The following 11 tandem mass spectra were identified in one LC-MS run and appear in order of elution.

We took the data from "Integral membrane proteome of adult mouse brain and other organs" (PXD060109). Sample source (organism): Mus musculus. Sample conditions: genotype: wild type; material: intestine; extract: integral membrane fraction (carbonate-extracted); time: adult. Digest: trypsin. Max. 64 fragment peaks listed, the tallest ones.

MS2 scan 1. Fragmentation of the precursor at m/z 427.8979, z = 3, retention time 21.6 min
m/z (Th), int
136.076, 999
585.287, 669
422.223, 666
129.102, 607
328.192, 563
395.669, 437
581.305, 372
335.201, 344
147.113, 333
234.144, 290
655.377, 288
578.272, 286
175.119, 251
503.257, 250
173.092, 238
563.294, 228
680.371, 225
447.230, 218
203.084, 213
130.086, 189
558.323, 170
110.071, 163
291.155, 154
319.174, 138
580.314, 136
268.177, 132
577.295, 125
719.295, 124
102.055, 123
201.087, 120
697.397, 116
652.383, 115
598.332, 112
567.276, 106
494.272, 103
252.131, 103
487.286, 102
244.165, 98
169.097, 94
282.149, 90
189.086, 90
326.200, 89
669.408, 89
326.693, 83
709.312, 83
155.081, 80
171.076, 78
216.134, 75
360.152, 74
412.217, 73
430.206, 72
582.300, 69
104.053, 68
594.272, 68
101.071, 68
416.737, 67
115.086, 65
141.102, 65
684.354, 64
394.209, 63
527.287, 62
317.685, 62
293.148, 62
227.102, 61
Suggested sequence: KRPESVYSTSK, very high
PTMs: none
Intensity explained: 51%
Bond coverage: 6 of 10
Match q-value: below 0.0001
Marked peaks:
102.055,immonium E
129.102,y1-H2O+
130.086,y1-NH3+
136.076,immonium Y
147.113,y1+
171.076,internal ST-H2O
189.086,internal ST
216.134,y2-H2O+
227.102,internal PE
234.144,y2+
268.177,b2-NH3+
291.155,b5-NH3++
293.148,y5++
422.223,y4+
494.272,b4-NH3+
567.276,y5-H2O+
577.295,y10++
580.314,b5-H2O+
581.305,b5-NH3+
585.287,y5+
598.332,b5+
669.408,a6+
680.371,b6-NH3+
684.354,y6+
697.397,b6+
Looks chimeric with: M[+15.9949]MMQSGR [z=2] - y1+ 175.119, y3+ 319.174, y4+ 447.230, y5+ 578.272, y6+ 709.312

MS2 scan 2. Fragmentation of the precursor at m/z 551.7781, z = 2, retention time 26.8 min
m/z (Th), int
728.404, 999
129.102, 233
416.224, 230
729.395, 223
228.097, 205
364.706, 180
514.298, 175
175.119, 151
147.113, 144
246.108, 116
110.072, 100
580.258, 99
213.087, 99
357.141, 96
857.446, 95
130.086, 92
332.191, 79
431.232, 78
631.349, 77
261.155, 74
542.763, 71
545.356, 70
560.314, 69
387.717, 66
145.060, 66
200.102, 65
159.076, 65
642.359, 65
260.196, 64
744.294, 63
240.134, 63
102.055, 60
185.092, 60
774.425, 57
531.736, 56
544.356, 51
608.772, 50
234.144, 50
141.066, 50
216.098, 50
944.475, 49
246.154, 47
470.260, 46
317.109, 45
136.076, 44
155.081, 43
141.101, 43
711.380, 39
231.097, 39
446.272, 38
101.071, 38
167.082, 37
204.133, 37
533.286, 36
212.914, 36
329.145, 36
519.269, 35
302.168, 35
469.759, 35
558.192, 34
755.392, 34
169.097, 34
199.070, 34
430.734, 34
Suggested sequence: SGTEPANTVAR, very high
PTMs: none
Intensity explained: 39%
Bond coverage: 8 of 10
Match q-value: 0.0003
Marked peaks:
102.055,immonium E
145.060,b2+
175.119,y1+
228.097,b3-H2O+
246.108,b3+
246.154,y2+
357.141,b4-H2O+
364.706,y7++
446.272,y4+
560.314,y5+
631.349,y6+
711.380,y7-NH3+
728.404,y7+
857.446,y8+

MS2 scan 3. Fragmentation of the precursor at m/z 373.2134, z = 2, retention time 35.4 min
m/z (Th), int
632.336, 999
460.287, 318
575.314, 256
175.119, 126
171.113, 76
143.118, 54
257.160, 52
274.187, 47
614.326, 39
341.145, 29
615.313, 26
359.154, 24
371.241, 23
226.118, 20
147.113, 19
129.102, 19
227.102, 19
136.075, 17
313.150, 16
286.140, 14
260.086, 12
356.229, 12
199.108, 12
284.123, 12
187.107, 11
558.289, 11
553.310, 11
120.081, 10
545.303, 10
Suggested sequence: IGDSVVR, very high
PTMs: none
Intensity explained: 91%
Bond coverage: 5 of 6
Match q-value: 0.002
Marked peaks:
143.118,a2+
171.113,b2+
175.119,y1+
187.107,internal SV
257.160,y2-NH3+
260.086,internal GDS
274.187,y2+
286.140,b3+
356.229,y3-NH3+
359.154,internal GDSV
460.287,y4+
558.289,y5-NH3+
575.314,y5+
614.326,y6-H2O+
615.313,y6-NH3+
632.336,y6+

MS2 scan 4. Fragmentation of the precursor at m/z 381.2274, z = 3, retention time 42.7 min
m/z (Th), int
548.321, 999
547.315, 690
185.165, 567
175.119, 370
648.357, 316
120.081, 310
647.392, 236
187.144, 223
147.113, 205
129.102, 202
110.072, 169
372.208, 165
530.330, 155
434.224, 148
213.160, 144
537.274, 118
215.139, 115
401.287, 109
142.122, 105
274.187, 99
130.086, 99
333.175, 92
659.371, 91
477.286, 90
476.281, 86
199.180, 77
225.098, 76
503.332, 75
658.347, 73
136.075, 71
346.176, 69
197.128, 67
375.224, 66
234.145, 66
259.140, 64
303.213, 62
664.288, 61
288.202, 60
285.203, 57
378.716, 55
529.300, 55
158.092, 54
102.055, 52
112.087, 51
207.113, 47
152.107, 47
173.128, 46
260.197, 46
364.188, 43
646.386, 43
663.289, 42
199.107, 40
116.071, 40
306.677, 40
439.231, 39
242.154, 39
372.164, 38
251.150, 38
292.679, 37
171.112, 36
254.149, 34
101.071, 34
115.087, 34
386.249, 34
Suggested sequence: RKTPEELLR, high
PTMs: none
Intensity explained: 16%
Bond coverage: 7 of 8
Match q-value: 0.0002
Marked peaks:
102.055,immonium E
112.087,immonium R-NH3
158.092,y1-NH3+
175.119,y1+
242.154,b4++
285.203,b2+
288.202,y2+
306.677,b5++
375.224,parent-H2O+++
378.716,y6++
386.249,b3+
401.287,y3+
530.330,y4+
659.371,y5+

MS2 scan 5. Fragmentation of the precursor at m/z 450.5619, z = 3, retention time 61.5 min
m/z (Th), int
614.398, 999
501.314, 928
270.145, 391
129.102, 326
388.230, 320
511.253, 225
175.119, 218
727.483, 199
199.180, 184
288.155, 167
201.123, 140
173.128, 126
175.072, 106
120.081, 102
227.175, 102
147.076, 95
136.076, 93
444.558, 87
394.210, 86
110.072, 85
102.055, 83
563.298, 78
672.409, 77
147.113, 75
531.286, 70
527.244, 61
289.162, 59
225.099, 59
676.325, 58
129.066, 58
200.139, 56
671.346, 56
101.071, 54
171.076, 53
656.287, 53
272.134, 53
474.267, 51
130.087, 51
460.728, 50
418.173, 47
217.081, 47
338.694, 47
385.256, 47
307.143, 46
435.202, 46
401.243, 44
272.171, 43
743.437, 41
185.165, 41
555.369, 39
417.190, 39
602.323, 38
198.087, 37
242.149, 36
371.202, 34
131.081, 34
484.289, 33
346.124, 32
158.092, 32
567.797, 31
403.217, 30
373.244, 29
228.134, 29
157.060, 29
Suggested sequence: QSITDELKQC[+57.0215]K, very high
PTMs: carbamidomethylation on C10
Intensity explained: 22%
Bond coverage: 9 of 10
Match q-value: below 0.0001
Marked peaks:
101.071,a1+
102.055,immonium E
129.102,y1-H2O+
130.087,y1-NH3+
147.113,y1+
198.087,b2-H2O+
307.143,y2+
338.694,y5++
394.210,y6-H2O++
403.217,y6++
417.190,y3-H2O+
418.173,y3-NH3+
435.202,y3+
444.558,parent-H2O+++
460.728,y7++
511.253,y8++
527.244,b5-H2O+
563.298,y4+
567.797,y9++
656.287,b6-H2O+

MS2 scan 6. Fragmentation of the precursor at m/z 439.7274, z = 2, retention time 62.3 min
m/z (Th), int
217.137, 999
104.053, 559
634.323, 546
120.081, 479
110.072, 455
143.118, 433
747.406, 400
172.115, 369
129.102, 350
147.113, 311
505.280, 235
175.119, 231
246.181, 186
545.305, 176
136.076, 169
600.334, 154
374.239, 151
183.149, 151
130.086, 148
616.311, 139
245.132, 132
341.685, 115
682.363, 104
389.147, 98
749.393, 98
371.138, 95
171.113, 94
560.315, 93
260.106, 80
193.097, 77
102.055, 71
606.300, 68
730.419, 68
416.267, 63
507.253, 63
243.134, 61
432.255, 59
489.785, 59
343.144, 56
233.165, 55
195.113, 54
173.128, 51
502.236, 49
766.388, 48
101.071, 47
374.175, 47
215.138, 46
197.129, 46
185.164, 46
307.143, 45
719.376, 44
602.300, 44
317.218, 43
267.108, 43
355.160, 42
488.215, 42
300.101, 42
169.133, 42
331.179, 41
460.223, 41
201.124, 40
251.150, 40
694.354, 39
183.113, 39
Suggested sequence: MLEMGAVK, very high
PTMs: none
Intensity explained: 55%
Bond coverage: 7 of 7
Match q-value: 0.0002
Marked peaks:
102.055,immonium E
104.053,immonium M
129.102,y1-H2O+
130.086,y1-NH3+
143.118,internal AV-CO
147.113,y1+
171.113,internal AV
215.138,internal LE-CO
217.137,a2+
243.134,internal LE
245.132,b2+
246.181,y2+
260.106,internal MGA
317.218,y3+
374.175,b3+
374.239,y4+
389.147,internal EMGA
505.280,y5+
616.311,y6-H2O+
634.323,y6+
747.406,y7+

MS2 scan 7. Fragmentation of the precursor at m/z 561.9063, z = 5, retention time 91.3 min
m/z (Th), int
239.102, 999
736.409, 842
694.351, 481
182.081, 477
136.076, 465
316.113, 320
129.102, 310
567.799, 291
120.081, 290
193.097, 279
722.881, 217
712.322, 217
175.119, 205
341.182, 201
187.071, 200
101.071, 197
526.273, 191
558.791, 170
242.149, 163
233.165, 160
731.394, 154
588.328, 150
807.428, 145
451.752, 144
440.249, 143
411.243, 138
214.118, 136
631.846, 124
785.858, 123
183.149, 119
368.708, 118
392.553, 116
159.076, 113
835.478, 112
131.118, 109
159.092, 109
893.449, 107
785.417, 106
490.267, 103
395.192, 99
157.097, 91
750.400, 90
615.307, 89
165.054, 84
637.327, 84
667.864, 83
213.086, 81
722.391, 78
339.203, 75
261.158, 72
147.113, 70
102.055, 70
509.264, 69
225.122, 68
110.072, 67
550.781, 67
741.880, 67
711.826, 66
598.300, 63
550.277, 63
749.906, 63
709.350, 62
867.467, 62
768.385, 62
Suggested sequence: LQDVIHVQGGSPLQASPDKVPLDVHR, high
PTMs: none
Intensity explained: 35%
Bond coverage: 10 of 25
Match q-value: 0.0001
Marked peaks:
101.071,immonium Q
110.072,immonium H
175.119,y1+
225.122,b2-NH3+
242.149,b2+
339.203,internal PLQ
341.182,internal PDK
368.708,y6++
392.553,y10+++
411.243,y3+
440.249,internal PDKV
526.273,y4+
558.791,b11-H2O++
567.799,b11++
588.328,y10++
631.846,y11++
722.391,y13-H2O++
722.881,y13-NH3++
731.394,y13++
736.409,y6+
835.478,y7+

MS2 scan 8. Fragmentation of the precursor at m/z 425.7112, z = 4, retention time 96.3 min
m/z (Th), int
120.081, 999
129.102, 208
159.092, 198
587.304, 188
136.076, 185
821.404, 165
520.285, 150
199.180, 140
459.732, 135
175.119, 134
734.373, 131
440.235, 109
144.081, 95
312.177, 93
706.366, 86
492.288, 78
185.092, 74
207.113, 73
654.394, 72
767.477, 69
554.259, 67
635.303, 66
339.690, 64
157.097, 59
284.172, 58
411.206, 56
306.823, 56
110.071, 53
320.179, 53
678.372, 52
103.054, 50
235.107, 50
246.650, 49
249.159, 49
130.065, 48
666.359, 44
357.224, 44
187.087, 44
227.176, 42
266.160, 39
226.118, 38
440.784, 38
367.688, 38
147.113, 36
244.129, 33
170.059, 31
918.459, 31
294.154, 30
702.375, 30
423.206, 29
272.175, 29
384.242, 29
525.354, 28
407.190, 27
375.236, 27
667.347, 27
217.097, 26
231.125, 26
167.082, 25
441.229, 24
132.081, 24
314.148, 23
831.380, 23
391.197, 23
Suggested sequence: FDKYLDPSFFQHR, very high
PTMs: none
Intensity explained: 55%
Bond coverage: 10 of 12
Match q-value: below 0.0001
Marked peaks:
110.071,immonium H
120.081,immonium F
136.076,immonium Y
157.097,internal PS-CO
167.082,internal PS-H2O
175.119,y1+
185.092,internal PS
235.107,a2+
244.129,internal DK
294.154,y4++
306.823,y7+++
312.177,y2+
367.688,y5++
391.197,b3+
407.190,internal DKY
411.206,y6++
423.206,y3-NH3+
440.235,y3+
459.732,y7++
554.259,b4+
587.304,y4+
667.347,b5+
734.373,y5+
821.404,y6+
918.459,y7+

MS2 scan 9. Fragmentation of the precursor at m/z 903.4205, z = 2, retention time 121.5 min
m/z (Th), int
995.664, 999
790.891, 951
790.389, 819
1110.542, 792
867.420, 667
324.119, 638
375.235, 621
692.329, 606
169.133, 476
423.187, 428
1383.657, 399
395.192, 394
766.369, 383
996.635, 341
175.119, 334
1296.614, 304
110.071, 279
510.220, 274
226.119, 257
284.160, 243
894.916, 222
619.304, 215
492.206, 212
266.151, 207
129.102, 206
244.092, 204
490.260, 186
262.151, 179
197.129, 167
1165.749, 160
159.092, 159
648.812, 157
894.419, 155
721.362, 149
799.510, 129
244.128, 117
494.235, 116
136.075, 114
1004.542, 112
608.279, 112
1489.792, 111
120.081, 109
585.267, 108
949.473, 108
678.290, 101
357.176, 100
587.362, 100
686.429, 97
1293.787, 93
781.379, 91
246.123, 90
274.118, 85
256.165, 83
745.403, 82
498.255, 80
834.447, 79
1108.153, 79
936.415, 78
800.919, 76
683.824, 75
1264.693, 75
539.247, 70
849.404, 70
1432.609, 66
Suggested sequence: [-17.0265]-QDPVSWDKTFEDISR, very high
PTMs: cyclisation to pyroglutamate on the N-terminus
Intensity explained: 71%
Bond coverage: 13 of 14
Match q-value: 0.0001
Marked peaks:
120.081,immonium F
159.092,immonium W
169.133,internal PV-CO
175.119,y1+
197.129,internal PV
244.128,internal DK
246.123,internal SW-CO
262.151,y2+
266.151,internal PVS-H2O
274.118,internal SW
284.160,internal PVS
324.119,b3+
375.235,y3+
395.192,a4+
423.187,b4+
490.260,y4+
492.206,b5-H2O+
498.255,y8++
510.220,b5+
585.267,b10-H2O++
619.304,y5+
648.812,y10++
678.290,b6-H2O+
683.824,y11-NH3++
692.329,y11++
766.369,y6+
781.379,y13-H2O++
790.389,y13++
790.891,y13++ isotope
849.404,y7-H2O+
867.420,y7+
894.419,parent-H2O++
894.916,parent-H2O++ isotope
1110.542,y9+
1296.614,y10+
1383.657,y11+
Looks chimeric with: NELHNLLDKPQLQGIPVLVLGNKR [z=3] - b2+ 244.092, b3+ 357.176, b4+ 494.235, y5+ 587.362, b5+ 608.279, y6+ 686.429, b6+ 721.362, y7+ 799.510, b7+ 834.447, b8+ 949.473

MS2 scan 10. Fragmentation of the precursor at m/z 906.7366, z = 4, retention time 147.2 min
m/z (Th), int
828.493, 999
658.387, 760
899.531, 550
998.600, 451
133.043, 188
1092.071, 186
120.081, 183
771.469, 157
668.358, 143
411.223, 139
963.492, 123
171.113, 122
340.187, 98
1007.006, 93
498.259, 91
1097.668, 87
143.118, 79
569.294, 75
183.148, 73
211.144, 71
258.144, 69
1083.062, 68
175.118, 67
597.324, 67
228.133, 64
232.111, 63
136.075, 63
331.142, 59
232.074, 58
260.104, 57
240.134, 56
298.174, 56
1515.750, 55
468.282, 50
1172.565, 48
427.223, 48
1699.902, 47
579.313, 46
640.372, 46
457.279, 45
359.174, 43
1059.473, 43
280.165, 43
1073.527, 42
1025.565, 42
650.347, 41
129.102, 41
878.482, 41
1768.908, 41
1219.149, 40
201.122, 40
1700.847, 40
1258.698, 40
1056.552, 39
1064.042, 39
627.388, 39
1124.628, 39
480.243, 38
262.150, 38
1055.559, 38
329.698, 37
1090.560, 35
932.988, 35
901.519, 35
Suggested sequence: VASPLEAPIFVVAPHSTFFDGIAC[+57.0215]VVAGLPSLVSR, very high
PTMs: carbamidomethylation on C24
Intensity explained: 82%
Bond coverage: 16 of 34
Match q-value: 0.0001
Marked peaks:
120.081,immonium F
133.043,immonium C(cam)
143.118,a2+
171.113,b2+
175.118,y1+
183.148,internal PL-CO
201.122,internal SL
211.144,internal PL
228.133,internal VAG
232.074,internal AC[+57.0215]
232.111,internal C[+57.0215]V-CO
240.134,b3-H2O+
258.144,b3+
260.104,internal C[+57.0215]V
262.150,y2+
280.165,internal SPL-H2O
298.174,internal SPL
329.698,y6++
331.142,internal AC[+57.0215]V
340.187,internal PLE
359.174,internal C[+57.0215]VV
411.223,internal PLEA
457.279,y4-NH3+
468.282,b5+
579.313,b6-H2O+
597.324,b6+
627.388,internal PIFVVA
640.372,y6-H2O+
650.347,b7-H2O+
658.387,y6+
668.358,b7+
771.469,y7+
828.493,y8+
899.531,y9+
998.600,y10+
1025.565,b10+
1083.062,b21-H2O++
1092.071,b21++
1097.668,y11+
1124.628,b11+

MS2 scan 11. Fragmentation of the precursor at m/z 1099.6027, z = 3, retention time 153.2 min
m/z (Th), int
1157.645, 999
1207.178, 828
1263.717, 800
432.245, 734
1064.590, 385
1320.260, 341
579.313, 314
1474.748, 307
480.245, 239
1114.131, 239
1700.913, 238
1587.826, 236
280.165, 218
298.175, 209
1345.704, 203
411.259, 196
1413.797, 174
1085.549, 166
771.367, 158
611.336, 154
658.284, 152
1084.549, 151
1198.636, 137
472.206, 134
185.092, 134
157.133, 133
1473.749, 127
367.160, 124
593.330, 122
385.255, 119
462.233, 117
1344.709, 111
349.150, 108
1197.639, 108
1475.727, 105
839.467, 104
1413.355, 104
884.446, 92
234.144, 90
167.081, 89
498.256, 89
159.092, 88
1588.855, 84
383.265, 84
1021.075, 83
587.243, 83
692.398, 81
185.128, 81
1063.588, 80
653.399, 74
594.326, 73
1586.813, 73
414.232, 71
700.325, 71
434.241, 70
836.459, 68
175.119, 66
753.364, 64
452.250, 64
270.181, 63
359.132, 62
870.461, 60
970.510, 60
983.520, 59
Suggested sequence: ALDGDWLLVSVSSTLFSLSSLLRPQPEPLR, high
PTMs: none
Intensity explained: 45%
Bond coverage: 12 of 29
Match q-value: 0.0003
Marked peaks:
157.133,a2+
159.092,immonium W
175.119,y1+
185.128,b2+
359.132,internal GDW
385.255,y3+
472.206,b5+
594.326,y5-NH3+
658.284,b6+
753.364,b7-H2O+
771.367,b7+
836.459,y7+
884.446,b8+
983.520,b9+
1021.075,y18++
1064.590,y19++
1114.131,y20++
1157.645,y21++
1207.178,y22++
1263.717,y23++
1320.260,y24++
Looks chimeric with: EAPSILIEFINMFLFPTSK [z=2] - y2+ 234.144, y4+ 432.245, b5+ 498.256, y5+ 579.313, b6+ 611.336, y6+ 692.398, y7+ 839.467, y8+ 970.510, y9+ 1084.549, y10+ 1197.639, y11+ 1344.709, y12+ 1473.749